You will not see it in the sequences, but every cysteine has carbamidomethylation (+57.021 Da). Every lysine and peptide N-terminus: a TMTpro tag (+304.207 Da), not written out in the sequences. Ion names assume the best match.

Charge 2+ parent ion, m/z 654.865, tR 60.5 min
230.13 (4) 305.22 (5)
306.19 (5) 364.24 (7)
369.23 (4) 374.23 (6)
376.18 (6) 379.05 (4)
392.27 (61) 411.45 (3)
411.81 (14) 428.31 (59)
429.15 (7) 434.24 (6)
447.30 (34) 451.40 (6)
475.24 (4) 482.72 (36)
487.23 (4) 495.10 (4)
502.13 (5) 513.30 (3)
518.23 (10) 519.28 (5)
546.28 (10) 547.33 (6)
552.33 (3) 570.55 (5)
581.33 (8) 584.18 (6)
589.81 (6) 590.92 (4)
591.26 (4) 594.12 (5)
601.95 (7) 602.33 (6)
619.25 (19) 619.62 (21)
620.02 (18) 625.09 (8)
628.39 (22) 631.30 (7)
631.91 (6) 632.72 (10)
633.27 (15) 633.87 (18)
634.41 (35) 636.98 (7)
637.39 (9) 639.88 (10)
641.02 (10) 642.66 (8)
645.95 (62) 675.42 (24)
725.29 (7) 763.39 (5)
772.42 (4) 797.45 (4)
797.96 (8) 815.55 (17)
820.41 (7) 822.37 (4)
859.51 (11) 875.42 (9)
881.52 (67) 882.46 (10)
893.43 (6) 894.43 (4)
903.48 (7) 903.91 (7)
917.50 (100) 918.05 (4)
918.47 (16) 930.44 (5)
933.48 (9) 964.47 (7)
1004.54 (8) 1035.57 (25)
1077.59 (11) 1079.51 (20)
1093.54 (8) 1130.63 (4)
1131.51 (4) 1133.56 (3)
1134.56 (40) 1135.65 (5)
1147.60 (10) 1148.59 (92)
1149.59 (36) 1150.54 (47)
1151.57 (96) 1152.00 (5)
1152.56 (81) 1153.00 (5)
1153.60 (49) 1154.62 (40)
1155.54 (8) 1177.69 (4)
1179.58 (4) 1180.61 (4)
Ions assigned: 364.24 [a1], 392.27 [b1], 487.23 [y5], 518.23 [a3], 546.28 [b3], 634.41 [y6], 645.95 [precursor-18^2+], 675.42 [b4], 763.39 [y7], 820.41 [y8], 822.37 [b5], 875.42 [b6-18], 893.43 [b6], 894.43 [b6 isotope], 917.50 [y9], 964.47 [b7], 1035.57 [b8], 1134.56 [b9], 1135.65 [b9 isotope]
Sequence: SPGEFAAAVR
How sure: 0.99
Could also be: none found
Formula: C52[13C]7H94N14[15N]2O17 | Monoisotopic mass: 1307.7158 Da | Backbone bonds with an ion: 9 of 9 | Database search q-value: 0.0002 | Source protein: C1 regulatory protein (KY5_2954, A0A291Q8L7) | Stretches of unproven order: none

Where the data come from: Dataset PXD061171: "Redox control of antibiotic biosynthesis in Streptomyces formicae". Origin (species): Streptomyces formicae. Proteins were subjected to digestion with trypsin. Mass spectrometer Orbitrap Eclipse, fragmentation CID. Fragments were measured at unit resolution, so match them within 0.5 m/z.